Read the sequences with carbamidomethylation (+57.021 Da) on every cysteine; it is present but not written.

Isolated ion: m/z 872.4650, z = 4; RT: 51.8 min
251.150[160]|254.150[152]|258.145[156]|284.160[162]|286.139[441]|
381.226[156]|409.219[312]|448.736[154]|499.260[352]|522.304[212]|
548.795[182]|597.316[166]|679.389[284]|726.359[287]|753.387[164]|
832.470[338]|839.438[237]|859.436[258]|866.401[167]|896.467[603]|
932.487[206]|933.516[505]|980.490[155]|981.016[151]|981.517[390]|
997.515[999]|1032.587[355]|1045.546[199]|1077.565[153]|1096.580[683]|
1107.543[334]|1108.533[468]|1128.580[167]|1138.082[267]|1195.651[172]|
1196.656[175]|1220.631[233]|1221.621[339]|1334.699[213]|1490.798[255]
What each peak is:
y4: 597.316
y5 +E: 726.359
y6 +I: 839.438
y7 +G: 896.467
y7++: 448.736
y8 +T: 997.515
y8++: 499.260
y9 +V: 1096.580
y9++: 548.795
y10 +V: 1195.651
b4: 409.219
b5 +L: 522.304
b8 +NDN[Deamidated]: 866.401
b10 +LE: 1108.533
b11 +I: 1221.621
b12 +L: 1334.699
b14 +GV: 1490.798
b18++: 981.517
b19++ +Q: 1045.546
y7-CH4SO: 832.470
y8-CH4SO: 933.516
y8-NH3: 980.490
y9-CH4SO: 1032.587
b3-H2O: 254.150
b21-NH3++: 1138.082
a4: 381.226
int. LH: 251.150
int. KE: 258.145
y10 isotope: 1196.656
Top candidate: GTLHLNDN[Deamidated]LEILGVKEDVQTTVVTGIEM[Oxidation]FRK
Confidence: 60%
Other candidates: GTLHLN[Deamidated]DNLEILGVKEDVQTTVVTGIEM[Oxidation]FRK - 35%
Positional isomers that this scan does not fully resolve.
Protein match: Elongation factor Tu (tuf, C7GG86)
Residues: 235-265
Protein's organism: Roseburia intestinalis
Neutral mass: 3485.831 Da

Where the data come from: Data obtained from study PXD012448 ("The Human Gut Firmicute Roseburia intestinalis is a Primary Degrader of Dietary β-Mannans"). Sampled organism(s): Roseburia intestinalis L1-82. The study asks how the gut Firmicute Roseburia intestinalis degrades dietary β-mannans. Cultures grown on YCFA with glucose or acetylated galactoglucomannan (AcGGM) as sole carbon source were compared by label-free proteomics of gel-fractionated proteins. Experimental condition: strain: L1-82; genome: PRJNA30005; medium: YCFA with 0.5% glucose; time: mid-exponential phase. Protease: trypsin. Fragmentation by HCD; spectra measured on Q Exactive.